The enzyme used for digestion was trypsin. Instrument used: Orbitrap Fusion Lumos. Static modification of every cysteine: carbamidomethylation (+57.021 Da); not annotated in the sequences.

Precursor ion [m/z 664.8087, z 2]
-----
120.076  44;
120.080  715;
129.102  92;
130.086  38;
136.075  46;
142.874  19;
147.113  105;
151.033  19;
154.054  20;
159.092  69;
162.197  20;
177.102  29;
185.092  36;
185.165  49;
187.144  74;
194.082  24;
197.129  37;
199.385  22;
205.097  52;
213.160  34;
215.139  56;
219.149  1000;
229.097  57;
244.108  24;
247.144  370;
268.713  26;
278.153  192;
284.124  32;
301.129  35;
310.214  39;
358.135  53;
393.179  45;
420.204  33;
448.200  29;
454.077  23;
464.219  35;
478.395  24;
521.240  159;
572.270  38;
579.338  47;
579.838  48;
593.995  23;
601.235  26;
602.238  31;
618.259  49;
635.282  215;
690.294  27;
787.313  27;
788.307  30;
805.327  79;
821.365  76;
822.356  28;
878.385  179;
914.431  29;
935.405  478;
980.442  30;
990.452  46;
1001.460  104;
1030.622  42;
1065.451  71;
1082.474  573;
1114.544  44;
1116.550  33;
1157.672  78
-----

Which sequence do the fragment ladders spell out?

The neutral mass is 1327.603 Da for the 2+ precursor at m/z 664.8087.

y ladder as read from the C-terminus, with water plus a proton (19.018) as the base:
y1 147.113: +128.095 = K
y2 278.153: +131.040 = M
y3 393.179: +115.026 = D
y4 464.219: +71.040 = A
y5 521.240: +57.021 = G
y6 635.282: +114.042 = N
y7 821.365: +186.083 = W
y8 878.385: +57.020 = G
y9 935.405: +57.020 = G
y10 1082.474: +147.069 = F
Whole peptide (MH+) minus the last y ion: 246.14 = perhaps F + V (order unknown)

Combined: {246.14}FGGWNGADMK. These steps give only the mass of each gap.

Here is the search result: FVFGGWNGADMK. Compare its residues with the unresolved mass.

Gap 246.14 -> FV (246.137)
The peptide's calculated mass is 1327.602 Da.

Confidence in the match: very high, 99%
Annotation:
| m/z | ion |
|---|---|
| 120.080 | imm. F |
| 129.102 | y1-H2O |
| 130.086 | y1-NH3 |
| 147.113 | y1 |
| 159.092 | imm. W |
| 177.102 | int. FG-CO |
| 205.097 | int. FG |
| 219.149 | a2 |
| 244.108 | int. GW |
| 247.144 | b2 |
| 278.153 | y2 |
| 301.129 | int. WN |
| 358.135 | int. NGAD |
| 393.179 | y3 |
| 448.200 | int. FGGW |
| 464.219 | y4 |
| 521.240 | y5 |
| 618.259 | y6-NH3 |
| 635.282 | y6 |
| 821.365 | y7 |
| 878.385 | y8 |
| 935.405 | y9 |
| 1065.451 | y10-NH3 |
| 1082.474 | y10 |